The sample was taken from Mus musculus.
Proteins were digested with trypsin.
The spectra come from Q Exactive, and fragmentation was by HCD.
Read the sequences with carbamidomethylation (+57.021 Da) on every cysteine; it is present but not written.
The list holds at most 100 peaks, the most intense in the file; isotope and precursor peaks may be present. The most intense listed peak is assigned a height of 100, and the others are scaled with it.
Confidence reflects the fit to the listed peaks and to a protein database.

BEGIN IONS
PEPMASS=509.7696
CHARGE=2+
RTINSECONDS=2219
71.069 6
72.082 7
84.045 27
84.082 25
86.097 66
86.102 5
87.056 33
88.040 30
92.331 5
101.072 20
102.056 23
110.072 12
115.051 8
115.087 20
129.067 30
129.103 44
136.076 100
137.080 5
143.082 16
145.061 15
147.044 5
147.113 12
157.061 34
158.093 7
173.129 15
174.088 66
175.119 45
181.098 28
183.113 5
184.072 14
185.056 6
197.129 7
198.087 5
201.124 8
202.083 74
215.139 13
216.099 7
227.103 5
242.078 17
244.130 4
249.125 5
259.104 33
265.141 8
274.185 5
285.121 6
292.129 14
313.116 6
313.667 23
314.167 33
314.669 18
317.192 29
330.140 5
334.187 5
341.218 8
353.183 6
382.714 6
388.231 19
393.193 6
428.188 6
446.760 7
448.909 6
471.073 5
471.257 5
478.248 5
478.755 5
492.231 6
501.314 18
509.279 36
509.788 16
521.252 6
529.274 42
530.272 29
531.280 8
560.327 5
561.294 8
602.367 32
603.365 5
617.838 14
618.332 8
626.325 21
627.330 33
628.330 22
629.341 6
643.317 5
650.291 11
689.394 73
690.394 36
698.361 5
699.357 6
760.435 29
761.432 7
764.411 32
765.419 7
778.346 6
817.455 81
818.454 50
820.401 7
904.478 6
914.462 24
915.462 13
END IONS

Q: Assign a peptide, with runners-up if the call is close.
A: NSGASTLNVR
Posterior probability: 0.99

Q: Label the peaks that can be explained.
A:
ion	m/z
y8+	817.46
b2+	202.08
y6+	689.39
immonium L/I	86.10
a2+	174.09
y8+ iso1	818.45
y1+	175.12
y6+ iso1	690.39
a1+	87.06
b3+	259.10
y5+	602.37
y7+	760.44
y3+	388.23
y4+	501.31
b3-NH3+	242.08
b2-H2O+	184.07
y7+ iso1	761.43
immonium V	72.08
y1-NH3+	158.09
SGA internal	216.10
b2-NH3+	185.06
y9+	904.48
b4-NH3+	313.12
y5+ iso1	603.37
b4+	330.14
SGA-H2O internal	198.09
y2+	274.19
Likely also present: AAEKAPEEAPPDAAR, 3+, precursor 508.26. Ions: b2+ 143.08, y3+ 317.19, b5+ 471.26, y5+ 529.27, y6+ 626.33